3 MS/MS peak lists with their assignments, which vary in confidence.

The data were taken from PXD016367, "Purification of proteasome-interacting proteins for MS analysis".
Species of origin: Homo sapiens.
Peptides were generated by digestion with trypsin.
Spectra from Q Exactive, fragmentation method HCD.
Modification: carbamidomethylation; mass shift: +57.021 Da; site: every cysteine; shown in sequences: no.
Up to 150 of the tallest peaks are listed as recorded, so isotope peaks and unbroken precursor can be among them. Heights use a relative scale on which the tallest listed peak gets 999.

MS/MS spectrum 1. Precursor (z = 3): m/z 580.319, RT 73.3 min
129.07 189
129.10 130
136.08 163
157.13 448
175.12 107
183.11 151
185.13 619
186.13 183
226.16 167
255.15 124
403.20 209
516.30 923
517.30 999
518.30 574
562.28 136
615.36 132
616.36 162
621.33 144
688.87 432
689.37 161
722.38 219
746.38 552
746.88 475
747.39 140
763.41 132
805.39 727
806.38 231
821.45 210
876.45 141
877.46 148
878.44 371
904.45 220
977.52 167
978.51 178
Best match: unknown
Measured neutral mass: 1737.935 Da

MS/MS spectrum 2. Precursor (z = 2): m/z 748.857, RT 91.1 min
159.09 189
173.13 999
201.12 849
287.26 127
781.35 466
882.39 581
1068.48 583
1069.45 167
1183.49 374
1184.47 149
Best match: SILDWTSFN(+0.98)QER [toss-up, 60%]; else SILDWTSFNQ(+0.98)ER [long shot, 25%]
Measured neutral mass: 1495.699 Da
Matched peaks (top candidate): 173.13 -> a2, 201.12 -> b2, 1068.48 -> y8, 882.39 -> y7, 781.35 -> y6, 1183.49 -> y9, 159.09 -> immonium W

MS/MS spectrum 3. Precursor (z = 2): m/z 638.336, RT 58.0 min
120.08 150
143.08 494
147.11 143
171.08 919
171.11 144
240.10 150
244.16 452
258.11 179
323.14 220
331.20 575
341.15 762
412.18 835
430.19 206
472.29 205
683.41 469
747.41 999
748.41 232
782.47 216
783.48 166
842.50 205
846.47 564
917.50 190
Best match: (+26.02)-SGSTAVGVM(+15.99)ISPK [very likely, 85%]
Monoisotopic mass: 1274.6540 Da
Measured neutral mass: 1274.657 Da
Order not shown by the fragments: S1-G2, G7-I10
Matched peaks: 747.41 -> y7, 171.08 -> b2, 412.18 -> b5-18, 341.15 -> b4-18, 331.20 -> y3, 846.47 -> y8, 143.08 -> a2, 683.41 -> y7-64, 244.16 -> y2, 748.41 -> y7 isotope, 782.47 -> y8-64, 430.19 -> b5, 917.50 -> y9, 258.11 -> b3, 783.48 -> y8-64 isotope, 240.10 -> b3-18, 171.11 -> internal AV, 147.11 -> y1